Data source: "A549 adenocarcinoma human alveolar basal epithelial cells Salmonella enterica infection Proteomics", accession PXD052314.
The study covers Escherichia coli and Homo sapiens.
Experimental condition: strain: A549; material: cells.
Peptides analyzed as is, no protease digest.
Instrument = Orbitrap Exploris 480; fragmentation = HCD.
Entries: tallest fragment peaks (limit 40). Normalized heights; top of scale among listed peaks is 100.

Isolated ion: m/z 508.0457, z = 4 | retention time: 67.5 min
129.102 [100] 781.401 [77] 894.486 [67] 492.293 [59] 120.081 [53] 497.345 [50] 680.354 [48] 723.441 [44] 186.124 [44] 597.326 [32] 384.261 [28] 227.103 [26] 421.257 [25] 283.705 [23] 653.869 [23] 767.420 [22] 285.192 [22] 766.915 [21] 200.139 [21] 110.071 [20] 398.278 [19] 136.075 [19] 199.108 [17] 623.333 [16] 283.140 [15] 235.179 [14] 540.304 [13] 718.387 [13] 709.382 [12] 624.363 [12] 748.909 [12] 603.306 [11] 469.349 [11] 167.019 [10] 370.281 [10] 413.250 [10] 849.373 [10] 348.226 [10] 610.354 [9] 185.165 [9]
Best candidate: VGKVIPELNGKLTGMAFRV [possible] or VGKVLPELNGKLTGMAFRV [possible]
The sequence fits with Ile and with Leu.
Peak assignments under the best match:
  120.08 Imm-F
  129.10 a2+
  186.12 int(GK)
  199.11 int(PE-CO)
  227.10 int(PE)
  285.19 b3+
  384.26 b4+
  398.28 int(GKVI)
  413.25 int(LNGK)
  421.26 y3+
  469.35 a5+
  492.29 y4+
  497.35 b5+
  540.30 y10++
  597.33 y11++
  623.33 y5+
  653.87 y12++
  680.35 y6+
  709.38 y13-H2O++
  718.39 y13++
  723.44 b7+
  766.92 y14++
  767.42 y14++ isotope
  781.40 y7+
  894.49 y8+